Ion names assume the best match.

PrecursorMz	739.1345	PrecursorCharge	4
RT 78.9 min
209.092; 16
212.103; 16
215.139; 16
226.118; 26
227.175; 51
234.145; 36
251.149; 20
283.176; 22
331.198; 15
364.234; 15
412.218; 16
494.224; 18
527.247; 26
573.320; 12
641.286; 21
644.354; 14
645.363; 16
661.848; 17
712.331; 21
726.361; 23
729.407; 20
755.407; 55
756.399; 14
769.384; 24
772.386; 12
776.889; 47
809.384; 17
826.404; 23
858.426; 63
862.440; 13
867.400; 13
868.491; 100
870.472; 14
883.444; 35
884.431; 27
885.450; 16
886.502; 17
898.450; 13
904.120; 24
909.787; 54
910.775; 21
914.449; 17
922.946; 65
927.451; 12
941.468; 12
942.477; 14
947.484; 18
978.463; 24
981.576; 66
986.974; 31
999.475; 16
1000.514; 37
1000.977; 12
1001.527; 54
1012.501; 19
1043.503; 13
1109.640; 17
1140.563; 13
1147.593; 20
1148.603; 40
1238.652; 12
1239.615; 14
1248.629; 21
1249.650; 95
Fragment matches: y2 at 234.145, y4 at 494.224, y5 at 641.286, y6 at 712.331, y11²⁺ at 661.848, y12²⁺ at 726.361, y13²⁺ at 776.889, y14²⁺ at 858.426, y15²⁺ at 922.946, y16²⁺ at 986.974, y17²⁺ at 1043.503, y21³⁺ at 862.440, y23³⁺ at 909.787, y24³⁺ at 947.484, b2 at 227.175, b7 at 755.407, b8 at 868.491, b9 at 981.576, b10 at 1109.640, b11 at 1238.652, y15-NH3²⁺ at 914.449, y16-NH3²⁺ at 978.463, b20-NH3²⁺ at 1148.603
Ranked matches:
  LLAARDDLLQEYTEQRLNVAFMESK: 99%
Molecular formula: C129H209N35O42S; Calculated monoisotopic mass: 2952.5015 Da; Intensity explained: 49%; Bonds covered: 15 of 24; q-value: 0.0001; Protein: Supervillin (Svil, Q8K4L3)

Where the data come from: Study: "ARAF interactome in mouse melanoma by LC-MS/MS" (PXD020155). The material is from Mus musculus. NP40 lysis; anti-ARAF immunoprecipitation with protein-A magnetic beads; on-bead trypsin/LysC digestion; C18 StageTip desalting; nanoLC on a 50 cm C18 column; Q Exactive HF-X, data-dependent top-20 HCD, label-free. Sample details: strain: NRAS-mutated mouse melanoma cells; material: cultured melanoma cells; medium: HAM F-12 with 10% fetal bovine serum; extract: anti-ARAF immunoprecipitation, on-bead tryptic digest. The digesting enzyme was trypsin. These are HCD spectra acquired on Q Exactive HF-X.